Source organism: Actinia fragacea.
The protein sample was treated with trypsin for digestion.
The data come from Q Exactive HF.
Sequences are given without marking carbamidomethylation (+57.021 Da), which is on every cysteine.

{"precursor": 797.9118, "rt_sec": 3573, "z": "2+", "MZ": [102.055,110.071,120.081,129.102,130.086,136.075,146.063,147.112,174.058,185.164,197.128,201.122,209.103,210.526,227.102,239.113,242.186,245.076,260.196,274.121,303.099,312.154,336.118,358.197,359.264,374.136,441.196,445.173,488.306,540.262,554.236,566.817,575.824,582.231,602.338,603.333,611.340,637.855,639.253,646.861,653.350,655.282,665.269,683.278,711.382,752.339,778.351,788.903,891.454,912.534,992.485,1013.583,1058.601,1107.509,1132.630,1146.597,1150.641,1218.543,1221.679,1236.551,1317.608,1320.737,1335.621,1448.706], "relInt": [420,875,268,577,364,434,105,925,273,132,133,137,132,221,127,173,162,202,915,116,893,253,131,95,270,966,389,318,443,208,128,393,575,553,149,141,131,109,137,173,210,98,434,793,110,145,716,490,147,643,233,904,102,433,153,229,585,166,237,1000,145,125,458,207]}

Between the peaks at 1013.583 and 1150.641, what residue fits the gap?
The match is histidine (H): gap 137.058, residue mass 137.059.

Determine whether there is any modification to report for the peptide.
Yes, the peptide is modified: acetylation on the N-terminus.

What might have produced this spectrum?
[+42.0106]-MEAAHTLPVDEVLK, probability 99%

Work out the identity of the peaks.
102.055: imm(E) | 110.071: imm(H) | 129.102: y1-H2O | 130.086: y1-NH3 | 146.063: a1 | 147.112: y1 | 174.058: b1 | 197.128: PV internal | 209.103: AH internal | 239.113: HT internal | 242.186: y2-H2O | 245.076: DE internal | 260.196: y2 | 303.099: b2 | 312.154: PVD internal | 359.264: y3 | 374.136: b3 | 441.196: PVDE internal | 445.173: b4 | 488.306: y4 | 540.262: PVDEV internal | 554.236: a5 | 566.817: y10-H2O++ | 575.824: y10++ | 582.231: b5 | 602.338: y11-H2O++ | 603.333: y5 | 611.340: y11++ | 637.855: y12-H2O++ | 646.861: y12++ | 653.350: PVDEVL internal | 655.282: a6 | 665.269: b6-H2O | 683.278: b6 | 711.382: y13++ | 778.351: b7-H2O | 788.903: parent-H2O++ | 912.534: y8 | 992.485: b9 | 1013.583: y9 | 1107.509: b10 | 1132.630: y10-H2O | 1150.641: y10 | 1218.543: b11-H2O | 1221.679: y11 | 1236.551: b11 | 1317.608: b12-H2O | 1335.621: b12 | 1448.706: b13

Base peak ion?
m/z 1236.551 is labelled b11, which refers to the first 11 residues (MEAAHTLPVDE), charge 1+.

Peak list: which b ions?
b1, b2, b3, b4, b5, b6, b9, b10, b11, b12 and b13.

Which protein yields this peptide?
Calcium-transporting ATPase (LOC116307218, A0A6P8J171, Actinia tenebrosa), residues 1 to 14.

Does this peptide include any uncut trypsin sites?
It has none.